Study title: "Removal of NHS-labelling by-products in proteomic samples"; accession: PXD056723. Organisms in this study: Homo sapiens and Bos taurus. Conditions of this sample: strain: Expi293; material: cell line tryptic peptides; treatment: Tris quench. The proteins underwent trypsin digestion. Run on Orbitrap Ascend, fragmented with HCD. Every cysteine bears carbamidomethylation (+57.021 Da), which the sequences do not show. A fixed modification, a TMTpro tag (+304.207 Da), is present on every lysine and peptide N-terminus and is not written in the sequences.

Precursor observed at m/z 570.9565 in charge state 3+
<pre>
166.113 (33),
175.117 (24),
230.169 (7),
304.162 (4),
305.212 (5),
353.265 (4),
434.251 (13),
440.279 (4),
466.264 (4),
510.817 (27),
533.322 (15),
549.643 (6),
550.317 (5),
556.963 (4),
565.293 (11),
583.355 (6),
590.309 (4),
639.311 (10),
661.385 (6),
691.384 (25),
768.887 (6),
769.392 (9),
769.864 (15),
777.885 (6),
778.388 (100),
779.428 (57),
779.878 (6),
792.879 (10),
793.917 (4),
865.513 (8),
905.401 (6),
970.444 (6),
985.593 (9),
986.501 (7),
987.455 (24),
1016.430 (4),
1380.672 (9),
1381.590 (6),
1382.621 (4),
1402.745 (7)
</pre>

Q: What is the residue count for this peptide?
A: Peptide length = 11 residues.

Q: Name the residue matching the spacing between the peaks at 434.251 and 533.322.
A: The separation is 99.071, consistent with valine (V) at residue mass 99.068.

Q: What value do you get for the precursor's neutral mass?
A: 1709.848 Da [(m/z − 1.00728) × 3].

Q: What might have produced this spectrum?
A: EVQQGEEFERR (confidence 0.99)

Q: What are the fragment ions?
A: 166.11 [y2++], 175.12 [y1], 304.16 [y4++], 305.21 [cleaved tag], 434.25 [b1], 533.32 [b2], 565.29 [precursor-NH3+++], 590.31 [y4-NH3], 639.31 [y10++], 661.39 [b3], 768.89 [b10++], 769.39 [b10++ M+1], 905.40 [y7-NH3], 1380.67 [b9]

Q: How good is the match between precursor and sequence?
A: We calculate m/z 570.9625, so the error is -10.6 ppm.